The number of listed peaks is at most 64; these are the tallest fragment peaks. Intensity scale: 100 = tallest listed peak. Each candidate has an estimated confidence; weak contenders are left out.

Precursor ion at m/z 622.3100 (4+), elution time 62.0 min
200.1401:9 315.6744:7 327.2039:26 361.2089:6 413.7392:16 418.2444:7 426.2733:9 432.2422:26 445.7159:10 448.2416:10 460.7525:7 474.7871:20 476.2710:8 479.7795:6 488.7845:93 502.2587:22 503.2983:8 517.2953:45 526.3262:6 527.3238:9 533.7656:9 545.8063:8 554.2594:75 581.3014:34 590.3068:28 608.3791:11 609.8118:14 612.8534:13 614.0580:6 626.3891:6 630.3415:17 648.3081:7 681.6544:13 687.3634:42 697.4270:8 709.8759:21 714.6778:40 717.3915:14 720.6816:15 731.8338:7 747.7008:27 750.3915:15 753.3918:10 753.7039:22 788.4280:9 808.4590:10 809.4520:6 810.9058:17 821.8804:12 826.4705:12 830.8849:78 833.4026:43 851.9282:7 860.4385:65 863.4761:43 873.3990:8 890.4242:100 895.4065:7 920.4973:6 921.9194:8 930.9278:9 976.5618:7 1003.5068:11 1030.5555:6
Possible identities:
1. NLVVTVAEPTFEATQQM(+15.99)MAHPR (about even, 45%)
2. NLVVTVAEPTFEATQQMM(+15.99)AHPR (about even, 40%)
The fragments leave the site open.
Fragment ions, taking the likeliest candidate: 200.1401 -> a2; 327.2039 -> b3; 426.2733 -> b4; 527.3238 -> b5; 554.2594 -> y14+++; 608.3791 -> b6-H2O; 626.3891 -> b6; 697.4270 -> b7; 720.6816 -> y19+++; 731.8338 -> y12++; 753.7039 -> y20+++; 808.4590 -> b8-H2O; 821.8804 -> y14-H2O++; 826.4705 -> b8; 830.8849 -> y14++; 895.4065 -> y15++; 921.9194 -> y16-H2O++; 930.9278 -> y16++

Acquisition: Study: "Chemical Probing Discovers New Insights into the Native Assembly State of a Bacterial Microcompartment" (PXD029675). The sample was taken from Salmonella enterica subsp. enterica serovar Typhimurium str. LT2. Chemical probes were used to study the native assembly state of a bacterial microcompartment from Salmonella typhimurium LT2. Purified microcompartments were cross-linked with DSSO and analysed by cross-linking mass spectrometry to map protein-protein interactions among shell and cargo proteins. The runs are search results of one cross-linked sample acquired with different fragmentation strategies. Sample conditions: strain: LT2; treatment: DSSO cross-linker. Peptides were produced with trypsin as the protease. The fragmentation method was CID, and the measurements were made on Orbitrap Fusion Lumos.